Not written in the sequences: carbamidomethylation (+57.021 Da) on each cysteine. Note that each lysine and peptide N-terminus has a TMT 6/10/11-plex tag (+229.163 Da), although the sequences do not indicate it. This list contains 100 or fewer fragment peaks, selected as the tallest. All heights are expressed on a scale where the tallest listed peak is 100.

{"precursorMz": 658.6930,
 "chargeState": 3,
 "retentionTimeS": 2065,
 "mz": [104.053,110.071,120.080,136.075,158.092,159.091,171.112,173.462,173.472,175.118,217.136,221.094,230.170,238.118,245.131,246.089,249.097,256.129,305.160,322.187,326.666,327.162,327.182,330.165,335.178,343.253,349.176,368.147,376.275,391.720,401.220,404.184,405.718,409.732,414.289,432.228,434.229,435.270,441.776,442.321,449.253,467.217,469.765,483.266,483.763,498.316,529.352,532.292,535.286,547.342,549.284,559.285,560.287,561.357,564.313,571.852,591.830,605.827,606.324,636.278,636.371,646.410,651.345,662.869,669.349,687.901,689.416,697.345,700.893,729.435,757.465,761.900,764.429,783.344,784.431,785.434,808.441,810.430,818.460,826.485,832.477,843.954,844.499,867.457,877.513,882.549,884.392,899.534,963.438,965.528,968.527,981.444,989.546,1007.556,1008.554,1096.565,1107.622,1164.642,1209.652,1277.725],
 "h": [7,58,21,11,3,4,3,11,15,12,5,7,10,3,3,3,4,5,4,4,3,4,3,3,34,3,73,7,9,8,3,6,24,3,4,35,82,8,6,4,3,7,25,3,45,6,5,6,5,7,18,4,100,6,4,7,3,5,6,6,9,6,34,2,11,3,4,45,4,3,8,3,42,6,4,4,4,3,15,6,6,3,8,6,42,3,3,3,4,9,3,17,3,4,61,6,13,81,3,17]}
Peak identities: 175.118 = y1, 322.187 = y2, 435.270 = y3, 564.313 = y4, 651.345 = y5, 764.429 = y6, 877.513 = y7, 1008.554 = y8, 1107.622 = y9, 1164.642 = y10, 1277.725 = y11, 432.228 = b2, 560.287 = b3, 697.345 = b4, 349.176 = b4++, 810.430 = b5, 405.718 = b5++, 867.457 = b6, 434.229 = b6++, 483.763 = b7++, 549.284 = b8++, 605.827 = b9++, 158.092 = y1-NH3, 305.160 = y2-NH3, 532.292 = a3, 669.349 = a4, 171.112 = int. LG, 217.136 = int. ML-CO, 245.131 = int. ML, 330.165 = int. LSE, 401.220 = int. LGVM, 104.053 = Imm-M, 110.071 = Imm-H, 120.080 = Imm-F, 230.170 = tag ion, 606.324 = b9++ M+1
Candidate sequences:
1) SDQHLGVMLLSEIFR: 99%
Mods: only the fixed ones
Calculated monoisotopic mass: 1973.0607 Da
Bonds covered: 13 of 14
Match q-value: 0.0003
Protein match: Mitochondrial fission 1 protein (CTHT_0030000, G0S8I4)
Precursor neutral mass: 1973.057 Da

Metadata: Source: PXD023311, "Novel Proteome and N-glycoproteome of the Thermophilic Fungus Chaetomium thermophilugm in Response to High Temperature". This sample is of Thermochaetoides thermophila origin. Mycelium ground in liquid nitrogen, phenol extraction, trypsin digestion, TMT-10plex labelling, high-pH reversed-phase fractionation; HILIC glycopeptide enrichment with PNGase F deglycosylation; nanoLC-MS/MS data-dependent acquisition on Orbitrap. Proteins were subjected to digestion with trypsin. The instrument in this experiment was Q Exactive Plus; ions were fragmented by HCD.